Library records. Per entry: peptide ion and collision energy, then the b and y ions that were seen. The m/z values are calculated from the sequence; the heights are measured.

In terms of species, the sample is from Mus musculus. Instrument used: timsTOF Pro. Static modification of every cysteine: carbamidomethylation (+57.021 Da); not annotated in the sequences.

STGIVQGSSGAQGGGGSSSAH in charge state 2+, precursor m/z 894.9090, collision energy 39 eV
359.193	86	b4
401.178	100	y4
458.261	90	b5
488.210	80	y5
545.231	53	y6
586.320	61	b6
602.253	33	y7
643.341	60	b7
659.274	16	y8
716.296	48	y9
730.373	68	b8
817.405	34	b9
844.354	36	y10
874.427	42	b10
915.391	53	y11
945.464	45	b11
972.413	69	y12
1059.445	37	y13
1073.522	54	b12

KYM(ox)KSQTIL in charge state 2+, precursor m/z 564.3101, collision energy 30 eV
346.234	25	y3
439.201	69	b3
474.292	21	y4
561.324	17	y5
567.296	51	b4
654.328	48	b5
689.419	39	y6
782.387	62	b6
836.455	65	y7
883.434	100	b7
996.518	47	b8
999.518	80	y8

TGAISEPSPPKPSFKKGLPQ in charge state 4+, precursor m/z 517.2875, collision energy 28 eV
430.230	17	b5
501.293	31	y9++
542.330	28	y5
559.272	34	b6
613.866	40	y11++
662.393	100	y12++
705.909	45	y13++
754.435	50	y14++
818.956	45	y15++
862.473	32	y16++
904.525	30	y8
919.015	50	y17++
1001.578	7	y9

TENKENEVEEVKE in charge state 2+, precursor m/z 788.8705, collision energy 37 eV
345.140	86	b3
375.224	100	y3
504.266	31	y4
602.278	97	b5
633.309	76	y5
716.321	58	b6
845.364	28	b7
944.432	27	b8
975.463	17	y8
1073.475	65	b9
1104.505	56	y9

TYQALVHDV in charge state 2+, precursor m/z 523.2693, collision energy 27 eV
370.172	52	y3
393.177	41	b3
464.214	40	b4
469.241	32	y4
577.298	24	b5
582.325	33	y5
653.362	86	y6
676.366	11	b6
781.420	100	y7
944.484	36	y8

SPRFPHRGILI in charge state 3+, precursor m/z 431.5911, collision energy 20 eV
341.193	58	b3
468.252	32	b8++
488.262	29	b4
524.794	78	b9++
581.336	100	b10++
603.367	32	y10++
708.452	17	y6
722.373	27	b6

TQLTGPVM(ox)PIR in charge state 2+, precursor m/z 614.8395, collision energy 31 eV
343.198	69	b3
385.256	50	y3
444.245	81	b4
501.267	7	b5
532.291	7	y4
631.360	33	y5
697.388	14	b7
728.412	67	y6
785.434	71	y7
844.423	49	b8
886.482	100	y8
999.566	41	y9
1054.560	27	b10

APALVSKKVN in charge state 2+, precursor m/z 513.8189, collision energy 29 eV
353.218	90	b4
360.224	78	y3
452.287	69	b5
488.319	72	y4
575.351	91	y5
674.420	85	y6
787.504	66	y7
795.509	67	b8
858.541	100	y8
894.577	47	b9
955.594	56	y9

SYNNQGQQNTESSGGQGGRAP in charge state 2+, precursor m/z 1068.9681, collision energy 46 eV
457.252	88	y5
585.310	100	y6
607.247	15	b5
642.332	34	y7
664.269	68	b6
699.353	80	y8
786.385	91	y9
792.327	51	b7
873.417	31	y10
920.386	17	b8
1002.460	45	y11

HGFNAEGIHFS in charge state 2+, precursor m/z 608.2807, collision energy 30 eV
560.283	76	y5
656.279	100	b6
689.325	54	y6
713.300	97	b7
760.362	70	y7
826.384	83	b8
874.405	75	y8
963.443	63	b9
1078.495	63	y10

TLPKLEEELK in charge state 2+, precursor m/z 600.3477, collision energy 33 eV
389.239	62	y3
518.282	81	y4
553.371	33	b5
647.325	35	y5
888.504	30	y7
940.499	33	b8
985.556	100	y8